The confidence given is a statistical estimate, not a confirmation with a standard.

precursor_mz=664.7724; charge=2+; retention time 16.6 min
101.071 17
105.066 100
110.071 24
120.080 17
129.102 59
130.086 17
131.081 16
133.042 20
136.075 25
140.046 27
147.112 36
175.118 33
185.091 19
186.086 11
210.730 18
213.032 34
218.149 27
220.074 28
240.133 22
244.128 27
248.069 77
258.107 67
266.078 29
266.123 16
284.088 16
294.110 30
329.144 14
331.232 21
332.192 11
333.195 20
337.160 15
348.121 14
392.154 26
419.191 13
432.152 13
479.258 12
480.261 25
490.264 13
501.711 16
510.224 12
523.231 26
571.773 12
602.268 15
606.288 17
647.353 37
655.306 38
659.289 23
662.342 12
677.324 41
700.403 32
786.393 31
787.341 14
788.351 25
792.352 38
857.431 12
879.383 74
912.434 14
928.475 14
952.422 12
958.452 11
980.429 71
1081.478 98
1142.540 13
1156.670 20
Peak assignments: 147.11 is y1 +K; 218.15 is y2 +A; 331.23 is y3 +L; 677.32 is y6 +GC[+71.0371]D; 792.35 is y7 +D; 879.38 is y8 +S; 980.43 is y9 +T; 1081.48 is y10 +T; 248.07 is b2 +SC[+57.0215]; 129.10 is y1-H2O; 130.09 is y1-NH3; 432.15 is b4-H2O; 220.07 is a2; 133.04 is Imm-C(cam)
Putative peptide: SC[+57.0215]TTSDGC[+71.0371]DLAK
Match confidence: 70%
Runners-up: none
Precursor neutral mass: 1327.530 Da

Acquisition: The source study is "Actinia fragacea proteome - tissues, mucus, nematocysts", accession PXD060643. Material from Actinia fragacea was analysed. Recorded for this sample: extract: SDT buffer protein extract, trypsin digest. Protease used: trypsin. Acquisition: HCD on Q Exactive HF.